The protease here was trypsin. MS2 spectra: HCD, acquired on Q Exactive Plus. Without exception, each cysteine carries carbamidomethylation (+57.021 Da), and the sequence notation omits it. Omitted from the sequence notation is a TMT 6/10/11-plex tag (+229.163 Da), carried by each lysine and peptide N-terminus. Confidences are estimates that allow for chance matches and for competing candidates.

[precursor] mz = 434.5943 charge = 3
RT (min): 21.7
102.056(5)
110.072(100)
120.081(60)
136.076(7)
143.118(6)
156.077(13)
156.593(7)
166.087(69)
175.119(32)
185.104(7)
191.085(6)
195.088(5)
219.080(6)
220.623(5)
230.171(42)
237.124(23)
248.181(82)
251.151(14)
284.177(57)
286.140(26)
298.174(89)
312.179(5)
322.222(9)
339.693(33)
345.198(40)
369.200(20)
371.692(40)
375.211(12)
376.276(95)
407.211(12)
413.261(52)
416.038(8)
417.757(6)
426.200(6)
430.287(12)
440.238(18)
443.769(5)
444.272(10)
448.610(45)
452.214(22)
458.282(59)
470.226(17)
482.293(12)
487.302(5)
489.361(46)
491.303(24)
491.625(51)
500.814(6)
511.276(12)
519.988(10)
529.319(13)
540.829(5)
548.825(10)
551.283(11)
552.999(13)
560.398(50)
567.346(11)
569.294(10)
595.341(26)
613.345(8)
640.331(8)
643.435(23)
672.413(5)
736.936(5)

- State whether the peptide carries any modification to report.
  Yes, the peptide has oxidation on M4.

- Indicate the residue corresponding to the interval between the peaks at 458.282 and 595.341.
  Gap of 137.059 observed, consistent with residue mass 137.059 for histidine (H).

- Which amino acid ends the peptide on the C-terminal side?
  Lysine, i.e. K.

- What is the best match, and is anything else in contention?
  DLHM(+15.99)AIK
How sure: 99%

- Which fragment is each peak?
  376.28 -> y1; 489.36 -> y2; 560.40 -> y3; 345.20 -> b1; 458.28 -> b2; 595.34 -> b3; 298.17 -> b3^2; 371.69 -> b4^2; 407.21 -> b5^2; 643.44 -> y4-CH4SO; 430.29 -> a2; 567.35 -> a3; 413.26 -> precursor-CH4SO^3; 110.07 -> imm H; 230.17 -> tag ion

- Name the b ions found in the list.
  b1, b2, b3, b4 and b5.